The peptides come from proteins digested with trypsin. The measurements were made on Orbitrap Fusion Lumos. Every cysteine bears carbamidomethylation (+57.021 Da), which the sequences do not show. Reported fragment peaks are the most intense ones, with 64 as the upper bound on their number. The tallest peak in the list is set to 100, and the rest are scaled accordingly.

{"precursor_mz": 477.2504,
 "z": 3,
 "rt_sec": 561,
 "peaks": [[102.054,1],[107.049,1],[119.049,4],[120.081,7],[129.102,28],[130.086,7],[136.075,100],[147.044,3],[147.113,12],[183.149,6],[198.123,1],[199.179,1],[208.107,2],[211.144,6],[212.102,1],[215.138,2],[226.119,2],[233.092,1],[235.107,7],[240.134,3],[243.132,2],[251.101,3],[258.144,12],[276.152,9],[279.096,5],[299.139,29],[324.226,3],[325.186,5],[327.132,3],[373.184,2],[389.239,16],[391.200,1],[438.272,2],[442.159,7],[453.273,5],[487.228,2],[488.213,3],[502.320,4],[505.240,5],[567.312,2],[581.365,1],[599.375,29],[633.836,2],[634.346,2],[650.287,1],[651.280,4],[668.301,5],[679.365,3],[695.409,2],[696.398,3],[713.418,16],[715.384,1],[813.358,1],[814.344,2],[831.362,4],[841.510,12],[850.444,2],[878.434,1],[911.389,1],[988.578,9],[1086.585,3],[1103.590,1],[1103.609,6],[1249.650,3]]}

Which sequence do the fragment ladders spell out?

The precursor appears at m/z 477.2504 with charge 3+; its neutral mass is 1428.729 Da.

Take water plus a proton (19.018) as the start and read the y series from the C-terminus:
y1 147.113: +128.095 = K
y2 276.152: +129.039 = E
y3 389.239: +113.087 = L/I
y4 502.320: +113.081 = L/I
y5 599.375: +97.055 = P
y6 713.418: +114.043 = N
y7 841.510: +128.092 = K
y8 988.578: +147.068 = F
y9 1103.609: +115.031 = D
From the final y ion to the full peptide (MH+): 326.13 = tentatively Y + Y

b ions read from the N-terminal end; the starting point is a proton (1.007):
b2 327.132: +326.125 = tentatively Y + Y
b3 442.159: +115.027 = D
b? 831.362: +389.203 = a gap of unknown composition

From these steps alone: <326.125>DFKNPLLEK. L = Leu or Ile.

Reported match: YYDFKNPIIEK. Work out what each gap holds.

The gap of 326.125 is YY, calculated 326.127.
Total: 1428.729 Da calculated, 1428.729 Da from the precursor.

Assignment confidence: almost certain
Ion assignments: 102.054 = immonium E, 120.081 = immonium F, 129.102 = y1-18, 130.086 = y1-17, 136.075 = immonium Y, 147.113 = y1, 183.149 = internal-PI-28, 211.144 = internal-PI, 212.102 = internal-NP, 215.138 = internal-IE-28, 243.132 = internal-IE, 251.101 = internal-YD-28, 258.144 = y2-18, 276.152 = y2, 279.096 = internal-YD, 299.139 = a2, 324.226 = internal-PII, 325.186 = internal-NPI, 327.132 = b2, 389.239 = y3, 438.272 = internal-NPII, 442.159 = b3, 502.320 = y4, 505.240 = internal-DFKN, 581.365 = y5-18, 599.375 = y5, 633.836 = y10^2, 695.409 = y6-18, 696.398 = y6-17, 713.418 = y6, 813.358 = b6-18, 814.344 = b6-17, 831.362 = b6, 841.510 = y7, 911.389 = b7-17, 988.578 = y8, 1086.585 = y9-17, 1103.609 = y9, 1249.650 = y10-17